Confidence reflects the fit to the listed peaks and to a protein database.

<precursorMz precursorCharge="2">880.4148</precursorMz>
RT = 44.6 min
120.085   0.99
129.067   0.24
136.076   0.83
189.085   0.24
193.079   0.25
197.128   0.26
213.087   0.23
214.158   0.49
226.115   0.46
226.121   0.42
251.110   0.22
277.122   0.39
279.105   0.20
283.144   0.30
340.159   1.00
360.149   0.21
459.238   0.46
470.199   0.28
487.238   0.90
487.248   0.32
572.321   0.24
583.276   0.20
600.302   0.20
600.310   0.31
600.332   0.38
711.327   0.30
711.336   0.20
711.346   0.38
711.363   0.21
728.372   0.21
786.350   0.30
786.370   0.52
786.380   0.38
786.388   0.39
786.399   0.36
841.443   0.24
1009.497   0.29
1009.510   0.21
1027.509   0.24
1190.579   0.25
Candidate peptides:
1. QIPQNFIADYFETSS: 90%
Modifications: none; Molecular formula: C80H114N18O27; Calculated mass: 1758.8101 Da; Neutral mass: 1758.815 Da; Residues whose order the peaks leave open: Q1-F6, A8-D9, F11-T13
Explained peaks: 340.16 int(PQN); 136.08 immonium Y; 214.16 a2+; 711.35 b6-NH3+; 600.31 int(PQNFI); 1190.58 b10+; 193.08 y2+; 1027.51 b9+; 841.44 b7+; 728.37 b6+; 1009.51 b9-H2O+

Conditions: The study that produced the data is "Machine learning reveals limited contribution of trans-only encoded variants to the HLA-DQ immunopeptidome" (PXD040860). The sample was sourced from Homo sapiens. Sample conditions: run type: fraction series; strain: IHW09063; material: HLA-homozygous B lymphoblastoid cells; medium: RPMI with 15% fetal bovine serum and sodium pyruvate; extract: HLA-DQ-bound peptides (SPVL3 antibody affinity eluate); fraction: RP-HPLC fraction 26. No enzymatic digestion preceded the measurement of these peptides. Instrument = TripleTOF 5600.